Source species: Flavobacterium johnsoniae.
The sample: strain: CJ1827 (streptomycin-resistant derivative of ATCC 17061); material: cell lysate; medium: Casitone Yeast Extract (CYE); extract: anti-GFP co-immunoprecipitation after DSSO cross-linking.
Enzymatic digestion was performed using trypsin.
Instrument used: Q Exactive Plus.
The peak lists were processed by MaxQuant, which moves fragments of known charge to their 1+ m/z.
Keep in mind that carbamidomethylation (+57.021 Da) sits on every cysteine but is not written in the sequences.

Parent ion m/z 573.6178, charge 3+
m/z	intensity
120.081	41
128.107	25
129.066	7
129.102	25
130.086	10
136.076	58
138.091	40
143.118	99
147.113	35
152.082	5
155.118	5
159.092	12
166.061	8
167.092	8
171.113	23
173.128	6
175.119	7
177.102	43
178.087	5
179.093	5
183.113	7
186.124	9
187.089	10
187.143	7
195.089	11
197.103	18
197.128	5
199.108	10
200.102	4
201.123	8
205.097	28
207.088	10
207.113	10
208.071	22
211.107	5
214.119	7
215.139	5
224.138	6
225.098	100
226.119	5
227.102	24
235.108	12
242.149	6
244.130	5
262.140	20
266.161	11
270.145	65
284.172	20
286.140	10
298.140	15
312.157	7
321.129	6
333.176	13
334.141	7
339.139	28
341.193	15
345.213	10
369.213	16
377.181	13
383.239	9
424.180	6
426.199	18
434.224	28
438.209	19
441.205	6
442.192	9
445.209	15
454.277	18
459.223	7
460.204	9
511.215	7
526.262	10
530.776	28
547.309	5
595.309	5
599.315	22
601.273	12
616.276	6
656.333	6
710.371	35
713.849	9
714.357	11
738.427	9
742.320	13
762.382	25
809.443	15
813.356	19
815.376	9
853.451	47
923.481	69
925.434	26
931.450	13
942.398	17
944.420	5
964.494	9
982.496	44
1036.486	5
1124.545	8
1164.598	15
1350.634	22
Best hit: [Acetyl]-LNVPEAQYYTDVHK - 85%
Modified residues: acetylation on the N-terminus; Molecular formula: C78H115N19O25; Theoretical neutral mass: 1717.8312 Da; Share of listed intensity explained: 24%; Backbone bonds with an ion: 9 of 13; Species: Flavobacterium johnsoniae
Fragment ions:
128.107,a1
129.102,y1-18
130.086,y1-17
136.076,Imm-Y
147.113,y1
242.149,a2
266.161,y2-18
270.145,b2
284.172,y2
298.140,internal PEA
369.213,b3
383.239,y3
426.199,internal PEAQ
595.309,b5
599.315,y5
762.382,y6
925.434,y7
1124.545,y9
1350.634,y11